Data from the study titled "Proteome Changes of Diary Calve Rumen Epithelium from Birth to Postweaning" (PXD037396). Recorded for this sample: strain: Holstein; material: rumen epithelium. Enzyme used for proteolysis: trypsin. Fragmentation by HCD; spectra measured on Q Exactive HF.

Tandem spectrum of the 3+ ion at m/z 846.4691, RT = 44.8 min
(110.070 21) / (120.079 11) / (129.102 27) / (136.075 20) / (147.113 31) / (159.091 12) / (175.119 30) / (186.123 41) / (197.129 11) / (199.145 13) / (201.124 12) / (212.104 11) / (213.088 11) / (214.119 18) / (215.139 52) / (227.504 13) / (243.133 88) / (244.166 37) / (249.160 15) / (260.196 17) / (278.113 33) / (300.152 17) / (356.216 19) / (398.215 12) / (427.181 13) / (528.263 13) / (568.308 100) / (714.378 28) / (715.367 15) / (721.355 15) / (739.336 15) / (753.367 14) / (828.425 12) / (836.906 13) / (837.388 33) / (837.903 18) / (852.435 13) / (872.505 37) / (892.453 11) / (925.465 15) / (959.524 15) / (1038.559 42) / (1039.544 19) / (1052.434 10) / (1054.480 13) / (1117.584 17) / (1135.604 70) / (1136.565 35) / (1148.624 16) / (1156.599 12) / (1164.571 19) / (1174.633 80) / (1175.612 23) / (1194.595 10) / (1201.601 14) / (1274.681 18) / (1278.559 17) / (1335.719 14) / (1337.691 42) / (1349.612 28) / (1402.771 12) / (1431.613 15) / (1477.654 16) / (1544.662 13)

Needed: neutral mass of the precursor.
By the relation M = (m/z − 1.00728) × 3, M is 2536.385 Da.

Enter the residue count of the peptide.
A total of 23 residues.

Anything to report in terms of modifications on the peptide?
No.

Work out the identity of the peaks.
147.113 [y1] | 244.166 [y2] | 714.378 [y7] | 1135.604 [y11] | 568.308 [y11²⁺] | 243.133 [b2] | 300.152 [b3] | 528.263 [b5] | 925.465 [b8] | 1038.559 [b9] | 1175.612 [b10] | 1274.681 [b11] | 1402.771 [b12] | 129.102 [y1-H2O] | 1117.584 [y11-H2O] | 215.139 [a2] | 398.215 [internal IHF] | 110.070 [immonium H] | 120.079 [immonium F]

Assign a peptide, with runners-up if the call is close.
IEGLDIHFIHVKPPNLPSGQTPK 99%